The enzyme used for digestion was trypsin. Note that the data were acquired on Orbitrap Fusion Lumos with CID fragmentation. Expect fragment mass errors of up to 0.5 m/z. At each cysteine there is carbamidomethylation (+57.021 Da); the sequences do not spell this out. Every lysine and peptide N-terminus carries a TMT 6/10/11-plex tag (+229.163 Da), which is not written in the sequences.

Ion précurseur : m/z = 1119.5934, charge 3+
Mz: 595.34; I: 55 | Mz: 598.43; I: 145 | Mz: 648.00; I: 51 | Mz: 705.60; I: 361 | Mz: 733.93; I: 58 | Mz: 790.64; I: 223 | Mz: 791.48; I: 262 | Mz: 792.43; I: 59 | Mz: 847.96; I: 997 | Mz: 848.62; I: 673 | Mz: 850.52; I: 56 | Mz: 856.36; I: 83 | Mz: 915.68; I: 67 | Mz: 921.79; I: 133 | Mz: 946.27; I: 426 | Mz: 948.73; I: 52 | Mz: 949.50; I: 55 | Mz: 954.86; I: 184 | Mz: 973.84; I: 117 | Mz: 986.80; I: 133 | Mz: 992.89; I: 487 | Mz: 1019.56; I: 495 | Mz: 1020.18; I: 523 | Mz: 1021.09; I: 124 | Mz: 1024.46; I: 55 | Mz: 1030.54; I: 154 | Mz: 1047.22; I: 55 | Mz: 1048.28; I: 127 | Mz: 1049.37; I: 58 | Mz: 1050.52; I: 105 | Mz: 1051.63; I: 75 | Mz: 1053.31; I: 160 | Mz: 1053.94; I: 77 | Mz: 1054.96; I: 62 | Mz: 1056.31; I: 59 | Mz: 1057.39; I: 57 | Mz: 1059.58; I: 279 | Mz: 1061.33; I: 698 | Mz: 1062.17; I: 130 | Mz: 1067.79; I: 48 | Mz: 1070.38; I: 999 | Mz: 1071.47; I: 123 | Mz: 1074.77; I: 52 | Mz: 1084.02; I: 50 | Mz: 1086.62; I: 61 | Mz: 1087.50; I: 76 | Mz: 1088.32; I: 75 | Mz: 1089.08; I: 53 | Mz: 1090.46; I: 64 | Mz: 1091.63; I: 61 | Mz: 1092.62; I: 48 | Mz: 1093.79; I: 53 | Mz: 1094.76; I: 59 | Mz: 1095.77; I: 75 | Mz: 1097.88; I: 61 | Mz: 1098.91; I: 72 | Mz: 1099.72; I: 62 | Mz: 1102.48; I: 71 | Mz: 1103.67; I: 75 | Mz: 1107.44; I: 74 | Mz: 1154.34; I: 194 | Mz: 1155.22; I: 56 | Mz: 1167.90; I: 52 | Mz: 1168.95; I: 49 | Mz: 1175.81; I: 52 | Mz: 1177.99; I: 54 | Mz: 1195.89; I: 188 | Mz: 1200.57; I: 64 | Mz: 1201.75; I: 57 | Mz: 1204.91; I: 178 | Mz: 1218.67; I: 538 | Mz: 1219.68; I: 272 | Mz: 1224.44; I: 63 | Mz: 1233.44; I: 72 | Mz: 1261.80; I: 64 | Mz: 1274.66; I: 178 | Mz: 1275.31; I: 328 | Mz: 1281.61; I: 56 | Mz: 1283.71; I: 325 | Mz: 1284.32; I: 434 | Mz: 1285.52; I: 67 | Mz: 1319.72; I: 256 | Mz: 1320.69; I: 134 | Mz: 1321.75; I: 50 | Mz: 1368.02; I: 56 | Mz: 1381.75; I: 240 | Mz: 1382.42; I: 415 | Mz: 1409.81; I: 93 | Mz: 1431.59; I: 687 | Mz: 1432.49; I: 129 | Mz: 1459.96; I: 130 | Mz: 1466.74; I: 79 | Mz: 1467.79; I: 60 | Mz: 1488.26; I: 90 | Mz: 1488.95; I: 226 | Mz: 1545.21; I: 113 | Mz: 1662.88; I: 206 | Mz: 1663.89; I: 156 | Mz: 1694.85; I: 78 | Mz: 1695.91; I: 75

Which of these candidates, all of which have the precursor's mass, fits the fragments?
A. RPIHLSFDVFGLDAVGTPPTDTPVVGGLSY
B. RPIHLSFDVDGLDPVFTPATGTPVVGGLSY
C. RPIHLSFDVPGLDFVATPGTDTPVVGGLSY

B, sequence RPIHLSFDVDGLDPVFTPATGTPVVGGLSY.

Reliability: 0.99
Ion assignments:
595.34 y6
598.43 b8++
648.00 b9++
705.60 b10++
790.64 b12++
791.48 y8
792.43 y8 iso1
847.96 b13++
856.36 b22+++
921.79 b24+++
946.27 b15++
949.50 y10
954.86 b25+++
973.84 b26+++
992.89 b27+++
1019.56 b16++
1030.54 b28+++
1050.52 y11
1051.63 y11 iso1
1059.58 b29+++
1061.33 b17-H2O++
1070.38 b17++
1103.67 y12-H2O
1154.34 b19++
1195.89 b20-H2O++ or b8
1204.91 b20++
1218.67 y13
1219.68 y13 iso1
1274.66 b22-H2O++
1283.71 b22++
1319.72 y14
1320.69 y14 iso1
1409.81 b10
1431.59 b25++
1459.96 b26++
1488.26 b27++
1545.21 b28++
1662.88 y17
1663.89 y17 iso1
1694.85 b13
1695.91 b13 iso1